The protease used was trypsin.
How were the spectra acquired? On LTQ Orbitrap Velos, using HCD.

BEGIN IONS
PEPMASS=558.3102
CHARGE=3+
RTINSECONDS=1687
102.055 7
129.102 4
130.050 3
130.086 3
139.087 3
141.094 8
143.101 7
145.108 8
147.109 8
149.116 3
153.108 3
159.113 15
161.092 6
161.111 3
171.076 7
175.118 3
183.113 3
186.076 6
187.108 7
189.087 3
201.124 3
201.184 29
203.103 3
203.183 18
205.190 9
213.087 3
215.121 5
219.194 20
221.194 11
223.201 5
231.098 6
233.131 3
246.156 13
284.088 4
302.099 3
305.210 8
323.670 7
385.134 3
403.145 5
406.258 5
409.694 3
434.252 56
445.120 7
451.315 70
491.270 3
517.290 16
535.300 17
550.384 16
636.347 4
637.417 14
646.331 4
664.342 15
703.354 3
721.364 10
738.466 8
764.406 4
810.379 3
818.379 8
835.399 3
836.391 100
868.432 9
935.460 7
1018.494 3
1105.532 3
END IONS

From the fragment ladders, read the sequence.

With a charge of 3+, the precursor at m/z 558.3102 amounts to 1671.909 Da as a neutral molecule.

y fragments, read from the C-terminus, starting with one water and one proton (19.018):
y1 451.315: +432.297 = K(+304.21)
y2 550.384: +99.069 = V
y3 637.417: +87.033 = S
y4 738.466: +101.049 = T
Going from the last y ion to the whole peptide (MH+): 934.45 = residues left unassigned

b ladder from the N-terminus, baseline proton = 1.007:
b1 434.252: +433.245 = E with the terminal +304.21
b2 535.300: +101.048 = T
b3 664.342: +129.042 = E
b4 721.364: +57.022 = G
b5 836.391: +115.027 = D
b6 935.460: +99.069 = V

Result: (itraq8)-ETEGDVTSVK(itraq8), 1671.914 Da (calculated).

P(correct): 0.99
Fragment assignments:
| m/z | ion |
|---|---|
| 451.32 | y1 |
| 550.38 | y2 |
| 637.42 | y3 |
| 738.47 | y4 |
| 434.25 | b1 |
| 535.30 | b2 |
| 664.34 | b3 |
| 721.36 | b4 |
| 836.39 | b5 |
| 935.46 | b6 |
| 517.29 | b2-18 |
| 646.33 | b3-18 |
| 703.35 | b4-18 |
| 818.38 | b5-18 |
| 1018.49 | b7-18 |
| 1105.53 | b8-18 |
| 406.26 | a1 |
| 636.35 | a3 |
| 159.11 | int(SV-28) |
| 161.09 | int(TS-28) |
| 171.08 | int(TS-18) |
| 183.11 | int(VT-18) |
| 187.11 | int(SV) |
| 189.09 | int(TS) |
| 201.12 | int(VT) |
| 203.10 | int(TE-28) |
| 213.09 | int(TE-18) |
| 231.10 | int(TE) |
| 284.09 | int(EGD-18) |
| 302.10 | int(EGD) |
| 403.15 | int(TEGD) |
| 102.06 | imm E |
| 305.21 | cleaved tag |